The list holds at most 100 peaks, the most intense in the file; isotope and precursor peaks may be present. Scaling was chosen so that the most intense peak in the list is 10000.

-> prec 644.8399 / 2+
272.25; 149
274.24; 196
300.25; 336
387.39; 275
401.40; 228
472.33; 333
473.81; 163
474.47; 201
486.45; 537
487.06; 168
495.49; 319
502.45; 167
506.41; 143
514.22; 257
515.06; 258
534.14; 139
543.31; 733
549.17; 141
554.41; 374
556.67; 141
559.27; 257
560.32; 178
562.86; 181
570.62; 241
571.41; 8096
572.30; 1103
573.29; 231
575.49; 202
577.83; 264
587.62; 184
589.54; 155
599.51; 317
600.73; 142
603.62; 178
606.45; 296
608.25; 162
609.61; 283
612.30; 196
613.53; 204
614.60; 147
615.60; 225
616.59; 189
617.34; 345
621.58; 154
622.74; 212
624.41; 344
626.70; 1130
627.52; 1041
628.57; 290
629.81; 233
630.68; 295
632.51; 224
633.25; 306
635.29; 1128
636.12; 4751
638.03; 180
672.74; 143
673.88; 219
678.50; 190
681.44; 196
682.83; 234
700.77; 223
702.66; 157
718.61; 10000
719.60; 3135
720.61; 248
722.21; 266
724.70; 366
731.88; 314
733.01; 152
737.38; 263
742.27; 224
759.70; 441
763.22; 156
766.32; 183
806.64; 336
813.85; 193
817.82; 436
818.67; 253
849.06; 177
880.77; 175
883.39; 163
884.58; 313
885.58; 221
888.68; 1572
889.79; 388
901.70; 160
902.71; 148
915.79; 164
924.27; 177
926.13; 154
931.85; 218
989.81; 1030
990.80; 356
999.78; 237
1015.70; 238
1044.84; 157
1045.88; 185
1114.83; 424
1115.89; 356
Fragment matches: 718.61 -> y6, 571.41 -> b5, 636.12 -> precursor-H2O²⁺, 719.60 -> y6+i, 572.30 -> b5+i, 1114.83 -> b10, 554.41 -> b5-NH3, 1115.89 -> b10+i, 472.33 -> b4, 884.58 -> b8-H2O, 387.39 -> y3, 1015.70 -> b9
First choice: [-17.0265]-QM[+15.9949]VNVPSFLVR
Reliability: 99%
PTMs: cyclisation to pyroglutamate on the N-terminus and oxidation on M2
Error: +0.5 ppm
Matched intensity: 54%
Bonds covered: 5 of 10
Measured neutral mass: 1287.665 Da
Order taken from the database: Q1-N4, P6-F8

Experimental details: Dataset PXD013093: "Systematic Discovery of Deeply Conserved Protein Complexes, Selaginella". The sample derives from Selaginella moellendorffii. Peptides were generated by digestion with trypsin. The instrument used was Orbitrap Fusion Lumos. Fragment masses are of low resolution, good to about 0.5 m/z.